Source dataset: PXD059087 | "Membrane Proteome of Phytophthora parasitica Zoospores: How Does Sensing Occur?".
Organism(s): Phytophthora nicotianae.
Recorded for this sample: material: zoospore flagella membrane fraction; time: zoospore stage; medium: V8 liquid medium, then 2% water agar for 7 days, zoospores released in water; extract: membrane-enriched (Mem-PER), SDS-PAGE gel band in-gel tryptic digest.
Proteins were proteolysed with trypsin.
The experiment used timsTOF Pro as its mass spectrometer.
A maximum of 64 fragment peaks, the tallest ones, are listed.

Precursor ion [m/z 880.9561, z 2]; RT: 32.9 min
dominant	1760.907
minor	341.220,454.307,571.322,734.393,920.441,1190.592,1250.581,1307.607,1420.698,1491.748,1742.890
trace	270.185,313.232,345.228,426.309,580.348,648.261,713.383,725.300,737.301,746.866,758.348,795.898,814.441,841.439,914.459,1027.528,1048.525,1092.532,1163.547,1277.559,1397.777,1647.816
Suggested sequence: IGVAIGSDQWYPEVAR
Estimated confidence: secure, 99%
Theoretical neutral mass: 1759.8893 Da
Mass error: +4.7 ppm
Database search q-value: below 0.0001
Measured neutral mass: 1759.898 Da
Order not shown by the fragments: P12-E13, V14-R16
What each peak is: b3+ (270.185), b4+ (341.220), y3+ (345.228), a5+ (426.309), b5+ (454.307), y5+ (571.322), b7-H2O+ (580.348), b8+ (713.383), y6+ (734.393), y14++ (795.898), b9+ (841.439), b10+ (1027.528), y8+ (1048.525), y9+ (1163.547), b11+ (1190.592), y10+ (1250.581), y11+ (1307.607), y12+ (1420.698), y13+ (1491.748), y15+ (1647.816), p+ (1760.907)